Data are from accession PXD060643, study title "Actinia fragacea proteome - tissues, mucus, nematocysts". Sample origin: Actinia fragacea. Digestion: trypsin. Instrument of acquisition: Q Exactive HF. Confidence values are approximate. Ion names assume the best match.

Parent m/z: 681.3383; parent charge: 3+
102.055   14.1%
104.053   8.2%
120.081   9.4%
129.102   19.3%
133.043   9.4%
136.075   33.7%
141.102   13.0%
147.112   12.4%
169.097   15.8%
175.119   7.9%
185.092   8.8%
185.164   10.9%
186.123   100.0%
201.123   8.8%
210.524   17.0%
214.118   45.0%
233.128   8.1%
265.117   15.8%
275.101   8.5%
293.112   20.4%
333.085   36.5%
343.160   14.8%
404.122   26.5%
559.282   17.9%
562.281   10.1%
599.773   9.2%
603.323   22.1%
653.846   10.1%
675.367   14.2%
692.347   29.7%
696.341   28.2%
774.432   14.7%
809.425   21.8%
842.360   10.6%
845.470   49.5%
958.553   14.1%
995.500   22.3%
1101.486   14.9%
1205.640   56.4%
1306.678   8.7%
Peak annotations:
147.112  y1 +K
559.282  y6
696.341  y7 +H
809.425  y8 +I
995.500  y9 +W
1205.640  y11 +PL
603.323  y11^2
1306.678  y12 +T
653.846  y12^2
214.118  b2 +NV
343.160  b3 +E
129.102  y1-18
186.123  a2
185.092  internal PS
265.117  internal EY-28
275.101  internal EY-18
293.112  internal EY
102.055  immonium E
136.075  immonium Y
Top hit: NVEYETTPLWIHGNGPSK [very strong]
Modified residues: none | Elemental formula: C92H136N24O29 | Mass error: +1.3 ppm | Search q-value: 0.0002 | Neutral mass: 2040.993 Da | Order not fixed by the main ion series: N1-V2, Y4-T6, P8-L9, G13-S17